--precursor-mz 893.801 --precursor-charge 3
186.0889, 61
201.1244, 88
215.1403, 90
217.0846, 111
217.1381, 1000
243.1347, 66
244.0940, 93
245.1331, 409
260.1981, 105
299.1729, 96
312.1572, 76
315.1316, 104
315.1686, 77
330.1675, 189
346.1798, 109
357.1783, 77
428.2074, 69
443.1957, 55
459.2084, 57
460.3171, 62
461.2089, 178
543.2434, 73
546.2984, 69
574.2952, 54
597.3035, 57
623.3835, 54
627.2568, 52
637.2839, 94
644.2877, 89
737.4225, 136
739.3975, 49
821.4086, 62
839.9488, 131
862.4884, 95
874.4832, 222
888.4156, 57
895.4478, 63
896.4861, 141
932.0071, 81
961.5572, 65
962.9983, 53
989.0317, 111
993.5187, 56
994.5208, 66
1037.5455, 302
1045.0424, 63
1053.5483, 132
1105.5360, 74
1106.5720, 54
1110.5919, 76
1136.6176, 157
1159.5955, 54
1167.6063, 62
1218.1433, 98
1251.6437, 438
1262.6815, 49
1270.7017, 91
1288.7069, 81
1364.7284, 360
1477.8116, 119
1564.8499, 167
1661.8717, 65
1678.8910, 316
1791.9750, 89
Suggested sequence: MLTDLENAINSLIDVYHNYSLLK (firm)
Explained intensity: 82%
Ions assigned:
  186.0889 int NA
  201.1244 int SL
  215.1403 int LT
  217.0846 int TD
  217.1381 a2
  243.1347 int LE
  244.0940 int EN
  245.1331 b2
  260.1981 y2
  299.1729 int NAI
  312.1572 int LTD-H2O
  315.1316 int ENA
  315.1686 int INS
  330.1675 int LTD
  346.1798 b3
  357.1783 int LEN
  443.1957 b4-H2O
  459.2084 int TDLE
  460.3171 y4
  461.2089 b4
  546.2984 a5
  574.2952 b5
  623.3835 y5
  737.4225 y6
  839.9488 y14^2
  874.4832 y7
  888.4156 b8
  896.4861 y15^2
  932.0071 y16^2
  989.0317 y17^2
  1037.5455 y8
  1045.0424 y18-NH3^2
  1053.5483 y18^2
  1136.6176 y9
  1167.6063 y20^2
  1218.1433 y21^2
  1251.6437 y10
  1364.7284 y11
  1477.8116 y12
  1564.8499 y13
  1661.8717 y14-NH3
  1678.8910 y14
  1791.9750 y15

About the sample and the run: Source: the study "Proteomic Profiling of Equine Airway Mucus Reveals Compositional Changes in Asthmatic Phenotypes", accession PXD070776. This one is from Equus caballus. The sample: material: airway mucus from bronchoalveolar lavage fluid; extract: Alcian Blue precipitated mucus pellet, FASP tryptic digest. Digestion: trypsin. Setup: Q Exactive HF, HCD.